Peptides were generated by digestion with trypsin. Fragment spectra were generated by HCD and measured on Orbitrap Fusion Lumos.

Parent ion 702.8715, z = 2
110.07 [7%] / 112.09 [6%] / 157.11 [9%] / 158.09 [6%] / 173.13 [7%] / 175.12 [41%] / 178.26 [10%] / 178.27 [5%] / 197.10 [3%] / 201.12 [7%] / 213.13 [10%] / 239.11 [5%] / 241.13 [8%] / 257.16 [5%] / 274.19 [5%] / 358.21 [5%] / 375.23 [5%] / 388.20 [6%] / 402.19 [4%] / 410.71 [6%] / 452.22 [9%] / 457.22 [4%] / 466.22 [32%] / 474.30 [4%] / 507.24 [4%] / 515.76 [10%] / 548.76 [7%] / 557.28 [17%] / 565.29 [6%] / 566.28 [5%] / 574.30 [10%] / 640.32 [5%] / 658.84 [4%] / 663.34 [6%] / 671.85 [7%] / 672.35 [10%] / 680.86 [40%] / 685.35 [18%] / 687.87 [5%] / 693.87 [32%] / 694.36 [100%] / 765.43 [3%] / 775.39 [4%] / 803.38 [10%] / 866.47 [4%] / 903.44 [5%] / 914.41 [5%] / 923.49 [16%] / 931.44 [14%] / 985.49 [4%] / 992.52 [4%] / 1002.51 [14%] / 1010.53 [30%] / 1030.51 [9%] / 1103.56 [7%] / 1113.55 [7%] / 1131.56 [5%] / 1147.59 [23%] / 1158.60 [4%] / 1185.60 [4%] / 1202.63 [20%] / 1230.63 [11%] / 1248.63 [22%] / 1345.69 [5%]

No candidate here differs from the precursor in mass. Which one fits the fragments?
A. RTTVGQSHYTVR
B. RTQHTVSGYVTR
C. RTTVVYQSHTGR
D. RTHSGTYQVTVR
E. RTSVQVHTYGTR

Option D.

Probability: 99%
Explained peaks:
175.12 → y1
274.19 → y2
375.23 → y3
474.30 → y4
765.43 → y6
866.47 → y7
923.49 → y8
1010.53 → y9
1147.59 → y10
574.30 → y10++
1248.63 → y11
640.32 → b6
803.38 → b7
402.19 → b7++
931.44 → b8
466.22 → b8++
1030.51 → b9
515.76 → b9++
1131.56 → b10
566.28 → b10++
1230.63 → b11
157.11 → y1-H2O
158.09 → y1-NH3
257.16 → y2-NH3
358.21 → y3-NH3
992.52 → y9-H2O
565.29 → y10-H2O++
241.13 → b2-NH3
914.41 → b8-NH3
457.22 → b8-H2O++
507.24 → b9-NH3++
1113.55 → b10-H2O
557.28 → b10-H2O++
775.39 → a7
903.44 → a8
1002.51 → a9
1103.56 → a10
1202.63 → a11
693.87 → p-H2O++
694.36 → p-NH3++
173.13 → VT-CO internal
201.12 → VT internal
239.11 → TH internal
110.07 → imm H
112.09 → imm R-NH3